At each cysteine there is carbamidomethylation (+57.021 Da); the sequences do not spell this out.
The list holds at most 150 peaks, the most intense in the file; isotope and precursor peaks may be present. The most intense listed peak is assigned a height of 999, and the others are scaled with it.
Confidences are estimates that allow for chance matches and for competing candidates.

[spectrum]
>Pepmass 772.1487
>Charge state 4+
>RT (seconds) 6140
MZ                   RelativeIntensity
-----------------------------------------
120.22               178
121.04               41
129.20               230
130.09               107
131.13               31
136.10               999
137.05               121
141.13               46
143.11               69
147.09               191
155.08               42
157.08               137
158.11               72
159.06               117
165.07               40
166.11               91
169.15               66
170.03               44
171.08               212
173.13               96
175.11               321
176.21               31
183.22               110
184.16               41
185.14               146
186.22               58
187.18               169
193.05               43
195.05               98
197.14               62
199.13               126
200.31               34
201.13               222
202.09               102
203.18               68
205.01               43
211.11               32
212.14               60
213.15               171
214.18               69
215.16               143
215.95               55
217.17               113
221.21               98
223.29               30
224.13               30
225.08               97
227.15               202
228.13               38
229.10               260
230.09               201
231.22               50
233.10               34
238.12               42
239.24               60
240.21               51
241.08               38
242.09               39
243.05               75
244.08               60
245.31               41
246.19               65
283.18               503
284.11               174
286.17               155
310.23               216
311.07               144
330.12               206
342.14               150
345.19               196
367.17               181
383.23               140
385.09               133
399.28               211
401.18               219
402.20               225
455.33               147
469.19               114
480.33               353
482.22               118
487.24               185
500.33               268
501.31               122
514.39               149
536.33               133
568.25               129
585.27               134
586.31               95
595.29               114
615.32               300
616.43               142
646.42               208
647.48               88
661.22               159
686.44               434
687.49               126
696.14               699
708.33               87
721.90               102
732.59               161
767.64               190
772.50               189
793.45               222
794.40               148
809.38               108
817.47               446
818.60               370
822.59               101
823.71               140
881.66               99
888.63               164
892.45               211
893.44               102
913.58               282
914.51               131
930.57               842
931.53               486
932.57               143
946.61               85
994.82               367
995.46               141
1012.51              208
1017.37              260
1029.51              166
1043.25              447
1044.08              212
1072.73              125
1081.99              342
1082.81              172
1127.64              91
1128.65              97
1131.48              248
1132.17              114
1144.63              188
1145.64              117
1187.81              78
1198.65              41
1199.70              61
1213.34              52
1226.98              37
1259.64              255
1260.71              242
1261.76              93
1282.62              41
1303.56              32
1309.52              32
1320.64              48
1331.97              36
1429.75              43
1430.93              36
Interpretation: YFNDGDIVEGTIVKVDRDEVLLDIGYK - 0.98
Formula: C139H217N33O46 | Error: +0.0 ppm | Backbone bonds with an ion: 12 of 26 | Protein match: Small ribosomal subunit protein bS1 (rpsA, A0QYY6) | Protein positions: 32-58 | Observed mass: 3084.566 Da
Peaks accounted for:
immonium F	120.22
immonium Y	136.10
y1	147.09
a2	283.18
y2	310.23
y3	367.17
y4	480.33
y5	595.29
y6	708.33
y15^2+	881.66
y18^2+	1017.37
y19^2+	1081.99
y20^2+	1131.48
y21^2+	1187.81
y11	1320.64

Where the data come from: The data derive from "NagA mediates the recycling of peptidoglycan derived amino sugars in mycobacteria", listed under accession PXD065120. The sample under study is from Mycolicibacterium smegmatis. The sample: material: whole cells; medium: Middlebrook 7H9; time: mid-exponential phase (OD600 0.8); genotype: nagA deletion mutant. The proteins had been digested by trypsin. Note that the instrument was Orbitrap Fusion. Fragment tolerance: 0.5 m/z.